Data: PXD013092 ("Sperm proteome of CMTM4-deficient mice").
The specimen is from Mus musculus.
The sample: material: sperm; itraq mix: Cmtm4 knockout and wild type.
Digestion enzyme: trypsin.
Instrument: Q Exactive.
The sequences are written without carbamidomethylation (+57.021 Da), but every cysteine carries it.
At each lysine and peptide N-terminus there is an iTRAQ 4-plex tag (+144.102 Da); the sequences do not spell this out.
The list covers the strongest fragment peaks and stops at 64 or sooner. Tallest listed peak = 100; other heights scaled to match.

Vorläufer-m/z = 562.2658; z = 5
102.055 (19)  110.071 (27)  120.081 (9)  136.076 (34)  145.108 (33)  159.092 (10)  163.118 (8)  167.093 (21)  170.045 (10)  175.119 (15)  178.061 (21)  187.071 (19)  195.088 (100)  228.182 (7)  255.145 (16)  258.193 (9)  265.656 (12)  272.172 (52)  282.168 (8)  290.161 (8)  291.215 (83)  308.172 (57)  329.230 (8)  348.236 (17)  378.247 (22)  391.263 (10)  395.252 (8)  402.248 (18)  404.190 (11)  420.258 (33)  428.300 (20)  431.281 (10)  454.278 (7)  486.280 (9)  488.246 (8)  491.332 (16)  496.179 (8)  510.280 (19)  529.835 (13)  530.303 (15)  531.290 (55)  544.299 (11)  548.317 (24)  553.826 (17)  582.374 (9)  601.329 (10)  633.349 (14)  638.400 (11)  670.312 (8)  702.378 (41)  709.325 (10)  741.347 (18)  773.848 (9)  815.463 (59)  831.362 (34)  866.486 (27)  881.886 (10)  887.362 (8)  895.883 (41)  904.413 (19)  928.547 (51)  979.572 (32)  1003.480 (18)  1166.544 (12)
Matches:
1. HIDCAYVYHNEN[+0.9840]EVGEAIQEK | secure, 98%
Molecular formula: C116[13C]6H183N31[15N]2O41S; Calculated monoisotopic mass: 2806.3112 Da; Share of listed intensity explained: 42%; Cleavages seen: 15 of 20; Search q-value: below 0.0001; Neutral mass: 2806.293 Da; Order not shown by the fragments: H9-N10, V14-I18
Assigned peaks: 102.06 is imm E, 110.07 is imm H, 136.08 is imm Y, 145.11 is whole tag, 265.66 is y3-H2O 2+, 282.17 is b1, 291.22 is y1, 395.25 is b2, 402.25 is y2-H2O, 420.26 is y2, 496.18 is internal HNEN[+0.9840], 510.28 is b3, 530.30 is y3-H2O, 531.29 is y3-NH3, 548.32 is y3, 670.31 is b4, 709.33 is b10 2+, 741.35 is b5, 773.85 is b11 2+, 831.36 is b12 2+, 887.36 is b13-NH3 2+, 895.88 is b13 2+, 904.41 is b6, 1003.48 is b7, 1166.54 is b8